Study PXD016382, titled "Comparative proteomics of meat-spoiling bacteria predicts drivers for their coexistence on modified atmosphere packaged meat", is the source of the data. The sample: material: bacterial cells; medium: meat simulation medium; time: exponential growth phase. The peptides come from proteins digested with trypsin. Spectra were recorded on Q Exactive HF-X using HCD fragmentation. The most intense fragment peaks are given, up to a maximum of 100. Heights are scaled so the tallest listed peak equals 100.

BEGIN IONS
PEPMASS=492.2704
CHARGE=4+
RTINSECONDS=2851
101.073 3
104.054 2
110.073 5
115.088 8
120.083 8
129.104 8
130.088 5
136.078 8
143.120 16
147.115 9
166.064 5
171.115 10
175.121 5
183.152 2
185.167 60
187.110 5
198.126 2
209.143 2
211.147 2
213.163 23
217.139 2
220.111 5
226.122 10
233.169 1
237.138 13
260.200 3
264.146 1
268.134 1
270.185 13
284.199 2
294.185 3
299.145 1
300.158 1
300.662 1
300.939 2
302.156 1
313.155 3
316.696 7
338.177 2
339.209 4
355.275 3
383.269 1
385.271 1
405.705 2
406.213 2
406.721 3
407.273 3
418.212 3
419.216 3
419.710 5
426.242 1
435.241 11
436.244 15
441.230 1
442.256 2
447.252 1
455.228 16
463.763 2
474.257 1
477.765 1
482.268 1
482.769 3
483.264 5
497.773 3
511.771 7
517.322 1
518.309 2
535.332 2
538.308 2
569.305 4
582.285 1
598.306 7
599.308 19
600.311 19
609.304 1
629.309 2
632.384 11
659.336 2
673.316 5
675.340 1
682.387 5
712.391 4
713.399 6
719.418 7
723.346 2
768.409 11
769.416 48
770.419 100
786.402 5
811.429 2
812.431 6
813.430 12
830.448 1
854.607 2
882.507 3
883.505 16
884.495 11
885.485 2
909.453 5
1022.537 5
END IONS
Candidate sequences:
- VHPGHFYALPQSPQLFK	0.99
Formula: C95H136N24O22
Share of listed intensity explained: 21%
Bonds covered: 11 of 16
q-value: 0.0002
Matched peaks: 101.073 immonium Q, 110.073 immonium H, 120.083 immonium F, 129.104 y(1)-H2O, 130.088 y(1)-NH3, 136.078 immonium Y, 147.115 y(1), 209.143 a(2), 237.138 b(2), 294.185 y(2), 316.696 y(5)^2, 338.177 b(6)^2, 407.273 y(3), 419.710 b(7)^2, 455.228 b(8)^2, 463.763 y(8)-H2O^2, 511.771 b(9)^2, 517.322 y(4)-H2O, 518.309 y(4)-NH3, 535.332 y(4), 632.384 y(5), 659.336 b(12)-NH3^2, 675.340 b(6), 719.418 y(6), 830.448 y(7)-NH3, 909.453 b(8), 1022.537 b(9)
Likely co-fragmented peptide: VLGLYPYR/2 at m/z 490.79, with 175.121 y(1), 213.163 b(2), 270.185 b(3), 383.269 b(4), 435.241 y(3), 598.306 y(4), 768.409 y(6)